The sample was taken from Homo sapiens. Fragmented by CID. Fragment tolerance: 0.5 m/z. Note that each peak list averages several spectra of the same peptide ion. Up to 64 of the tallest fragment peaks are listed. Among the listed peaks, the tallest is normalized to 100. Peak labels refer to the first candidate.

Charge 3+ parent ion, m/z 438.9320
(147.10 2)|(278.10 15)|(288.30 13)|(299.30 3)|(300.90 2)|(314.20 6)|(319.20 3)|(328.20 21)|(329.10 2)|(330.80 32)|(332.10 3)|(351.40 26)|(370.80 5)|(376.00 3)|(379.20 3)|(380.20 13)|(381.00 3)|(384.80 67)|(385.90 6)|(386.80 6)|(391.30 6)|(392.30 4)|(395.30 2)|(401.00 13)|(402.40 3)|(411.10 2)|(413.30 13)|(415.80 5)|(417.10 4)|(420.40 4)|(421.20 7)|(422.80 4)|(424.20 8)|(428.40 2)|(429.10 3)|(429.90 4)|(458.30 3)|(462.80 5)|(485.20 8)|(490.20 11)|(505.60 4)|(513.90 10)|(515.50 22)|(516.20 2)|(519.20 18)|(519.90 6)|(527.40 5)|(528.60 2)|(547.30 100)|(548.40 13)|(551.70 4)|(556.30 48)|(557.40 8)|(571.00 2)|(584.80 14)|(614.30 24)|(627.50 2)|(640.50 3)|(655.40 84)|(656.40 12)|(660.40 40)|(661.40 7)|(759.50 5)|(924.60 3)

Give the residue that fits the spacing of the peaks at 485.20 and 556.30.
That is a gap of 71.10, so it matches alanine (A) (residue mass 71.04).

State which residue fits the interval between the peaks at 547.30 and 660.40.
Spacing 113.10 -> leucine or isoleucine (L/I), residue mass 113.08.

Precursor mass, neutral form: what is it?
1313.774 Da, from (m/z − 1.00728) × 3.

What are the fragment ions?
| m/z | ion |
|---|---|
| 147.10 | y1 |
| 278.10 | y2 |
| 391.30 | y3 |
| 490.20 | y4 |
| 547.30 | y5 |
| 660.40 | y6 |
| 330.80 | y6++ |
| 759.50 | y7 |
| 380.20 | y7++ |
| 415.80 | y8++ |
| 485.20 | b5 |
| 556.30 | b6 |
| 655.40 | b7 |
| 328.20 | b7++ |
| 384.80 | b8++ |
| 413.30 | b9++ |
| 924.60 | b10 |
| 462.80 | b10++ |
| 519.20 | b11++ |
| 584.80 | b12++ or y12-H2O++ |
| 548.40 | y5 isotope |
| 557.40 | b6 isotope |
| 656.40 | b7 isotope |
| 661.40 | y6 isotope |

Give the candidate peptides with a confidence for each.
KADGLAVIGVLMK (confidence 0.99)

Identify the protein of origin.
Carbonic anhydrase 1 (CA1, P00915), residues 138 to 150.

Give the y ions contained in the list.
y1, y2, y3, y4, y5, y6, y7 and y8.

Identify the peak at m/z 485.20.
m/z 485.20 = b5; the first 5 residues (KADGL), charge 1+.

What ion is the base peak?
The signal at m/z 547.30 corresponds to y5, namely the last 5 residues (GVLMK), charge 1+.